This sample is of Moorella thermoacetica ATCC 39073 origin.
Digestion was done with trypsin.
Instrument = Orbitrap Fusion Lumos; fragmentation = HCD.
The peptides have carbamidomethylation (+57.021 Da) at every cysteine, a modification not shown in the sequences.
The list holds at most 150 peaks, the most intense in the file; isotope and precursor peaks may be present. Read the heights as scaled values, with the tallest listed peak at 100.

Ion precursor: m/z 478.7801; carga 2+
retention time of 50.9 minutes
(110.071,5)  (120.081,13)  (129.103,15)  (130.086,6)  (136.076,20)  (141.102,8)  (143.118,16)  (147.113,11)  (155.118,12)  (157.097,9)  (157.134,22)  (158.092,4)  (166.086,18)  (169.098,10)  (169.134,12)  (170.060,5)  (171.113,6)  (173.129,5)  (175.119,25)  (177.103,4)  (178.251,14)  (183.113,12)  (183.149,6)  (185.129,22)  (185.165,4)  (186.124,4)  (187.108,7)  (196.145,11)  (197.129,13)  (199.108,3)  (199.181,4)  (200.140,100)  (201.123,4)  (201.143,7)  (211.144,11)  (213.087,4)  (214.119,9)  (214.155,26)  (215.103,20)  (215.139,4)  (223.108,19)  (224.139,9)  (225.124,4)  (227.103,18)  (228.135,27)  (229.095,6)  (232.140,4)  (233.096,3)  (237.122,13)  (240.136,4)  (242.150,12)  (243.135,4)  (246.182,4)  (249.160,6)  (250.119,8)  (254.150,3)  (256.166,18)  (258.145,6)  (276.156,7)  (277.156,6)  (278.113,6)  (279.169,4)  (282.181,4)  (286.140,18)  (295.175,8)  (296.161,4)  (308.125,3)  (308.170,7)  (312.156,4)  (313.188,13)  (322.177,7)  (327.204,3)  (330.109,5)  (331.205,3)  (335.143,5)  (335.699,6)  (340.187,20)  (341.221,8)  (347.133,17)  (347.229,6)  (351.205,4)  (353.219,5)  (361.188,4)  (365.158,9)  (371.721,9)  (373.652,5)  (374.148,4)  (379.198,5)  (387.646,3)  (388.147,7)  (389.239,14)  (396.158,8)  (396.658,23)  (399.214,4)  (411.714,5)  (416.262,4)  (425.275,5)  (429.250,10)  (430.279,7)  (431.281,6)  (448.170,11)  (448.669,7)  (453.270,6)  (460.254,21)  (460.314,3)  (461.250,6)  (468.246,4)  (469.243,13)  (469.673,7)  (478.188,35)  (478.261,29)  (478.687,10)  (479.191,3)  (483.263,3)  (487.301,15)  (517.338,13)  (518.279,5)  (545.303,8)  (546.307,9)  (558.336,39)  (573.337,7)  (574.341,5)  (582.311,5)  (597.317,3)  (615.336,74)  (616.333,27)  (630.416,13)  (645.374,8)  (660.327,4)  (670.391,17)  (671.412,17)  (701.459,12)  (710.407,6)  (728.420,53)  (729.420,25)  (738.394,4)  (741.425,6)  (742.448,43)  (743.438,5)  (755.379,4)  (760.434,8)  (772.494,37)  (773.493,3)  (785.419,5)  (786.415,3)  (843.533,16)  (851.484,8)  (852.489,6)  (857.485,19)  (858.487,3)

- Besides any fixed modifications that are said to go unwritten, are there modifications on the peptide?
  None.

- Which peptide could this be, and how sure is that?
  VDALAALQR [strong]; or NILPEIEK via the M+1 peak [very weak]

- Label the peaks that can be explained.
  y1-NH3 (158.092) | y1 (175.119) | a2 (187.108) | b2 (215.103) | a3 (258.145) | b3 (286.140) | y3 (416.262) | y8^2+ (429.250) | y4 (487.301) | y5 (558.336) | y8 (857.485) | y8 iso1 (858.487)
Apparently also in the isolation window: LAAALGLTVK (2+), giving y1 (147.113) | b2 (185.129) | y2 (246.182) | b3 (256.166) | b4 (327.204) | y3 (347.229) | y4 (460.314) | y5 (517.338) | y6 (630.416) | y7 (701.459) | y8 (772.494) | y9 (843.533)